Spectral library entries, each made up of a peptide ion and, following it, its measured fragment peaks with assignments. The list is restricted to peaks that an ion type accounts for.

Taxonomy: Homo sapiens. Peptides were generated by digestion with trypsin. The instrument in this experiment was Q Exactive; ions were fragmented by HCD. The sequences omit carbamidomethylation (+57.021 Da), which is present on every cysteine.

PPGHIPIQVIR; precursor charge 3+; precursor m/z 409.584
[389.1943, 100] = b4
[725.4672, 100] = y6
[515.3304, 99] = y4
[502.2786, 73] = b5
[183.1494, 54] = IP-CO internal
[474.2830, 45] = a5
[628.4169, 41] = y5
[387.2714, 34] = y3
[363.2370, 33] = y6 2+
[292.1410, 30] = PGH internal
[175.1195, 25] = y1
[300.1708, 24] = b6 2+
[361.1988, 24] = a4
[110.0717, 23] = imm(H)
[498.3103, 20] = y4-NH3
[211.1444, 16] = IP internal
[251.6433, 13] = b5 2+
[405.2268, 13] = PGHI internal
[288.2030, 9] = y2
[271.1768, 9] = y2-NH3
[101.0714, 9] = imm(Q)
[838.5557, 8] = y7
[354.7236, 8] = y6-NH3 2+
[497.3191, 8] = y4-H2O
[339.2016, 8] = PIQ internal
[708.4437, 7] = y6-NH3
[251.1505, 7] = HI internal
[712.4166, 6] = b7
[565.3488, 5] = y10 2+
[223.1560, 4] = HI-CO internal
[516.8123, 3] = y9 2+
Estimated confidence: 99%

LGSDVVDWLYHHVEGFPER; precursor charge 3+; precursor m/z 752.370
[843.4036, 100] = y13 2+ 13C
[842.8983, 53] = y13 2+
[120.0813, 52] = imm(F)
[110.0716, 49] = imm(H)
[785.8834, 49] = y12 2+ 13C
[171.1134, 43] = b2
[373.1725, 38] = b4
[1107.5403, 37] = y9
[892.4293, 37] = y14 2+
[942.4791, 34] = y15 2+ 13C
[833.4130, 32] = y7
[785.3850, 31] = y12 2+
[734.3531, 29] = y6
[175.1198, 28] = y1
[444.2439, 27] = a5
[359.1604, 24] = y6-NH3 2+
[159.0925, 24] = imm(W)
[136.0764, 24] = imm(Y)
[472.2413, 22] = b5
[635.8027, 21] = y10 2+
[605.3059, 21] = y5
[941.9709, 20] = y15 2+
[143.1184, 19] = a2
[485.7411, 17] = y8 2+
[414.2145, 15] = LYH internal
[258.1452, 15] = b3
[554.2721, 15] = y9 2+
[1071.5132, 13] = y18 2+
Estimated confidence: 99%